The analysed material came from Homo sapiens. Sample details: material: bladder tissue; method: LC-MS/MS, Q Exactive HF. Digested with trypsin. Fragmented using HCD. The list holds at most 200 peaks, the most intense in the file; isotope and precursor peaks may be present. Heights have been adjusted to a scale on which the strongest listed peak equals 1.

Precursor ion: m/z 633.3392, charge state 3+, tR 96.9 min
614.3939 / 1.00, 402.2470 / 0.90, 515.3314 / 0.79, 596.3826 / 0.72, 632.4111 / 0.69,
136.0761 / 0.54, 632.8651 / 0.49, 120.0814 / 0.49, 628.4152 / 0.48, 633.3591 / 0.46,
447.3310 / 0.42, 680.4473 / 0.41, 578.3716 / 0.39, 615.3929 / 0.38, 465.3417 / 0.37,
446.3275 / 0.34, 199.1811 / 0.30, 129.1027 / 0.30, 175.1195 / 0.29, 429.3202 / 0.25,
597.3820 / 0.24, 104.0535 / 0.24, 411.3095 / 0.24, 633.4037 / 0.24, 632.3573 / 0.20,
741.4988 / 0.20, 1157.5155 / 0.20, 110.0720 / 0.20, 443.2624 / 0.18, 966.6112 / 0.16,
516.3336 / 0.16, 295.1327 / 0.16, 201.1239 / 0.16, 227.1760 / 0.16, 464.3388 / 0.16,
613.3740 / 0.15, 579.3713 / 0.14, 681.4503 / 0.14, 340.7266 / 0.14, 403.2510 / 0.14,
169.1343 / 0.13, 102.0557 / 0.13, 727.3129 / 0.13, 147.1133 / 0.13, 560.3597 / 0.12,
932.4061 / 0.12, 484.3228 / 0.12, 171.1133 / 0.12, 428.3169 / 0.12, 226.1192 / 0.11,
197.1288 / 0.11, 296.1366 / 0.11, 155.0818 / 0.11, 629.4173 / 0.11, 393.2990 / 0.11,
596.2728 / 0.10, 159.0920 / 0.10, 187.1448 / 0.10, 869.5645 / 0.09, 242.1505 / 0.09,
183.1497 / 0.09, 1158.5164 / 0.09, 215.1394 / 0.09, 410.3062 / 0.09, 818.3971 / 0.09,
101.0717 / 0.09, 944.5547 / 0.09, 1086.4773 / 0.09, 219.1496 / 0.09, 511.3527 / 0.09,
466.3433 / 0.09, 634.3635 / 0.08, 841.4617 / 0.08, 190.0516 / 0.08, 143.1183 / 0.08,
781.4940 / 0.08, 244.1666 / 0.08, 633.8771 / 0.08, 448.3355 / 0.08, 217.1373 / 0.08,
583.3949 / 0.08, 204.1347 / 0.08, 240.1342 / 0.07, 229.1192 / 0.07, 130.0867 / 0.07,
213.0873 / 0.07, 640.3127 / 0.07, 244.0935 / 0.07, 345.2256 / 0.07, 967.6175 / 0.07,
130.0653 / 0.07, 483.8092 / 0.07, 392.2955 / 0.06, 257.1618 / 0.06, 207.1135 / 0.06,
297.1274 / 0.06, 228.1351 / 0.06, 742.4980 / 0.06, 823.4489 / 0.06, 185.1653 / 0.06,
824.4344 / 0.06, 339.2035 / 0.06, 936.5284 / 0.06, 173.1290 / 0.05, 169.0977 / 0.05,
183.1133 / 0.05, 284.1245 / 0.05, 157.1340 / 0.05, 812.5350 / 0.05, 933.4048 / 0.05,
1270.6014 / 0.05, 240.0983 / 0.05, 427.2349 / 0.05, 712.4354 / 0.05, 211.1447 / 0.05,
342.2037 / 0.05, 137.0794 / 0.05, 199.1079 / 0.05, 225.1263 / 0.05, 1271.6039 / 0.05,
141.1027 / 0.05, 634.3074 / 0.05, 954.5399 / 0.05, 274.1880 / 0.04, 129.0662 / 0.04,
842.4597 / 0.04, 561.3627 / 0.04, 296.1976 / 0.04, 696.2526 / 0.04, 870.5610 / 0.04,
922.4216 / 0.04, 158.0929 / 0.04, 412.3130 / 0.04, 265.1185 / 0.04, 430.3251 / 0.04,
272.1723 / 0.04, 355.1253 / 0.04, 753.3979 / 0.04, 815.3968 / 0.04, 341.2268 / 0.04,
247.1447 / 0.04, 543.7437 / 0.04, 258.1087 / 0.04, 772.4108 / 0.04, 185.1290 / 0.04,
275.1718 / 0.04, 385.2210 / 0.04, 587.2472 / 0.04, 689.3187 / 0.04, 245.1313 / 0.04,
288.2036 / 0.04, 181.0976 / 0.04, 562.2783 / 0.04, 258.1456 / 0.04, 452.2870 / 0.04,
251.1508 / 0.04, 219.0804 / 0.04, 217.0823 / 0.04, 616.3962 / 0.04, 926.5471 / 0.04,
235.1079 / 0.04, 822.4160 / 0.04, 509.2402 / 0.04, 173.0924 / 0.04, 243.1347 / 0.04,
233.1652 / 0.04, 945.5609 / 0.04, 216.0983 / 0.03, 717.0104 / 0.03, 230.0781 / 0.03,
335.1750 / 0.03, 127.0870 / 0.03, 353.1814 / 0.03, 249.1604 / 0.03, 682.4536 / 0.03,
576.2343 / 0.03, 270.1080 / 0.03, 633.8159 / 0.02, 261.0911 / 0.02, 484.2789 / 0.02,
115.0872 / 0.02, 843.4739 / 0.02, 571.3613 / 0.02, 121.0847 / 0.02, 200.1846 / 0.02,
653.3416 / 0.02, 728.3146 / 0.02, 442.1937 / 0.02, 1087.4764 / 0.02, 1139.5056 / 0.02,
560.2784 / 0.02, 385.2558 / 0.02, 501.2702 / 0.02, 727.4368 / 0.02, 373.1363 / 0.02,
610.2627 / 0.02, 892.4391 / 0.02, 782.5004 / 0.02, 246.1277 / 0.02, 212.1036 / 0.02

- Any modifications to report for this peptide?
  No, none.

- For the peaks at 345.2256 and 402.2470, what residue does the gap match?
  The gap amounts to 57.0214; the matching residue is glycine (G) at residue mass 57.0215.

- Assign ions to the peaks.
  m/z 175.1195: y1
m/z 274.1880: y2
m/z 345.2256: y3
m/z 402.2470: y4
m/z 515.3314: y5
m/z 628.4152: y6
m/z 741.4988: y7
m/z 812.5350: y8
m/z 869.5645: y9
m/z 966.6112: y10
m/z 483.8092: y10²⁺
m/z 227.1760: b2
m/z 342.2037: b3
m/z 560.2784: b5
m/z 689.3187: b6
m/z 932.4061: b8
m/z 1086.4773: b10
m/z 1157.5155: b11
m/z 1270.6014: b12
m/z 158.0929: y1-NH3
m/z 257.1618: y2-NH3
m/z 385.2210: y4-NH3
m/z 1139.5056: b11-H2O
m/z 199.1811: a2
m/z 226.1192: internal PGA
m/z 228.1351: internal GAV
m/z 242.1505: internal GAL
m/z 270.1080: internal DPG
m/z 339.2035: internal PGAL
m/z 355.1253: internal EQD-H2O
m/z 373.1363: internal EQD
m/z 452.2870: internal PGALL
m/z 101.0717: immonium Q
m/z 102.0557: immonium E
m/z 104.0535: immonium M
m/z 200.1846: a2+i
m/z 403.2510: y4+i
m/z 516.3336: y5+i
m/z 629.4173: y6+i
m/z 742.4980: y7+i
m/z 870.5610: y9+i
m/z 933.4048: b8+i
m/z 967.6175: y10+i
m/z 1087.4764: b10+i
m/z 1158.5164: b11+i
m/z 1271.6039: b12+i

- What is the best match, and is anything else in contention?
  1) LLDSMEQDPGALLLGAVR, probability 0.99

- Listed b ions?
  b2, b3, b5, b6, b8, b10, b11 and b12.

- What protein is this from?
  Vacuolar fusion protein MON1 homolog B (MON1B, Q7L1V2), residues 232 to 249.